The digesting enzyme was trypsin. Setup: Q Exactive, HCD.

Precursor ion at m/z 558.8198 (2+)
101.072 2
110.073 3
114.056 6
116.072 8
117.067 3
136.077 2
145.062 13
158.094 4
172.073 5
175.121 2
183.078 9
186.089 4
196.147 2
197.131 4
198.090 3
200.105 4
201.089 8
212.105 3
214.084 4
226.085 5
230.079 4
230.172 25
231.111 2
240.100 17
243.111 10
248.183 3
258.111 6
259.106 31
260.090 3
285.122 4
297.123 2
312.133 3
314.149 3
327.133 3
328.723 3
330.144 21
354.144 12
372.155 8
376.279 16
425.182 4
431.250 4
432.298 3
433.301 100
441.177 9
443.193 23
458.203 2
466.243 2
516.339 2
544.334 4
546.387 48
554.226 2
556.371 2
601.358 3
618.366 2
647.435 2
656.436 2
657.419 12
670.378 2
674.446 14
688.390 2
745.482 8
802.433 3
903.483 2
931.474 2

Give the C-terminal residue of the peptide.
Lysine (K).

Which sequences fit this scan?
[Acetyl]-ASGNAQIGK[TMT6plex]
Chance of being right: 0.99

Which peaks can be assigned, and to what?
101.072	Q immonium
114.056	b1
117.067	int SG-CO
145.062	int SG
158.094	int NA-CO
172.073	int GN
183.078	b2-H2O
186.089	int NA
200.105	int AQ
201.089	b2
230.172	tag ion
240.100	b3-H2O
243.111	int GNA
258.111	b3
259.106	int SGN
314.149	int NAQ
330.144	int SGNA
354.144	b4-H2O
372.155	b4
376.279	y1
425.182	b5-H2O
433.301	y2
443.193	b5
546.387	y3
554.226	b6-NH3
656.436	y4-H2O
657.419	y4-NH3
674.446	y4
745.482	y5